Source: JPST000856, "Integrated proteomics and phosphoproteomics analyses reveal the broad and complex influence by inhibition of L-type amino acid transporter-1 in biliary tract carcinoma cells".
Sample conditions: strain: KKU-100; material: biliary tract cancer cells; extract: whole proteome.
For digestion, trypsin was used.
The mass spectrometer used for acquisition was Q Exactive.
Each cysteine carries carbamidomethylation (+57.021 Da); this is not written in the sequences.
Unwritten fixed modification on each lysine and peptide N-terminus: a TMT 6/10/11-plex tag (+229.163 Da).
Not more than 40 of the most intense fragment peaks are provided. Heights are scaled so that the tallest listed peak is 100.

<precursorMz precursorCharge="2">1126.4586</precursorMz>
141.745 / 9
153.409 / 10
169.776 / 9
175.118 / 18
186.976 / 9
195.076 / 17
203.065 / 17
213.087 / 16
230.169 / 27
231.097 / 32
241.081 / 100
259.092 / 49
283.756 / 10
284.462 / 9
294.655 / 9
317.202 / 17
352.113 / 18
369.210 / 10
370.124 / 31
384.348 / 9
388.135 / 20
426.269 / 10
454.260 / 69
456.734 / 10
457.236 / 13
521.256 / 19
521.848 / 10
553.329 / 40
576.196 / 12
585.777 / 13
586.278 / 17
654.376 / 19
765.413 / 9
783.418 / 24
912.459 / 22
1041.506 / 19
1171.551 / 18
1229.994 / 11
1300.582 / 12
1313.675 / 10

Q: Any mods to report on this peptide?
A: None to report.

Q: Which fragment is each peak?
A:
m/z 203.065: y2-18
m/z 230.169: intact tag
m/z 317.202: b1
m/z 370.124: int EEE-18
m/z 388.135: int EEE
m/z 426.269: a2
m/z 454.260: b2
m/z 553.329: b3
m/z 585.777: b8^2
m/z 586.278: b8^2 13C
m/z 654.376: b4
m/z 765.413: b5-18
m/z 783.418: b5
m/z 912.459: b6
m/z 1041.506: b7

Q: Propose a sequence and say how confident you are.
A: SHVTEEEEEEEEEESDS
Reliability: 99%

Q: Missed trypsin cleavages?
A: None.

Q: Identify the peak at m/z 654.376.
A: At m/z 654.376: b4, corresponding to the first 4 residues (SHVT), charge 1+.

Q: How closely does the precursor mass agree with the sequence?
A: theoretical_mz=1126.4560; error=+2.3 ppm.